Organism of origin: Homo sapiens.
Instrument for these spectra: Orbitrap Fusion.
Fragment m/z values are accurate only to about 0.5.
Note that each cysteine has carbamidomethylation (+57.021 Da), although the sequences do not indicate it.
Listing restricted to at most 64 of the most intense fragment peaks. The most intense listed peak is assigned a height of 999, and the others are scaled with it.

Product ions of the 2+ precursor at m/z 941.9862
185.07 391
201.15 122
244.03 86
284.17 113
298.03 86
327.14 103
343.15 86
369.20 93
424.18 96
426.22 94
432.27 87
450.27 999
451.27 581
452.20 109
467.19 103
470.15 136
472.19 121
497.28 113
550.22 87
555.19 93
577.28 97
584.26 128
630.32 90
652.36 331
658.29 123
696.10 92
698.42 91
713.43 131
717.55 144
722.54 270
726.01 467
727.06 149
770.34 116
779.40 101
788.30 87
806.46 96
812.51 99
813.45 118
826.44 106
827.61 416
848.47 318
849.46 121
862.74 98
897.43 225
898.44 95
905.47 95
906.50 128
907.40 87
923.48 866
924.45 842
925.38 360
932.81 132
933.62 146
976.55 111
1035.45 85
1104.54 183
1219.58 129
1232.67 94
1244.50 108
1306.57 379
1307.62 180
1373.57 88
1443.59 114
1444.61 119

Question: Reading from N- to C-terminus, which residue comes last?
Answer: Arginine, written R.

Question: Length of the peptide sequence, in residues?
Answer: 17 residues.

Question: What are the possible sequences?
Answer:
* SAAPLHSDQQPVPEQLR(+10.01) (0.99)

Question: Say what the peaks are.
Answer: 185.07 = y_1+, 298.03 = y_2+, 426.22 = y_3+, 555.19 = y_4+, 652.36 = y_5+, 848.47 = y_7+, 976.55 = y_8+, 1104.54 = y_9+, 1219.58 = y_10+, 1306.57 = y_11+, 1443.59 = y_12+, 722.54 = y_12++, 827.61 = y_14++, 327.14 = b_4+, 577.28 = b_6+, 779.40 = b_8+, 1035.45 = b_10+, 932.81 = precursor-H2O++, 849.46 = y_7+ 13C, 1307.62 = y_11+ 13C, 1444.61 = y_12+ 13C

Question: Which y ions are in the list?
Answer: y1, y2, y3, y4, y5, y7, y8, y9, y10, y11, y12 and y14.

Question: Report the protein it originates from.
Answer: Diacylglycerol kinase zeta (DGKZ, Q13574), residues 629 to 645.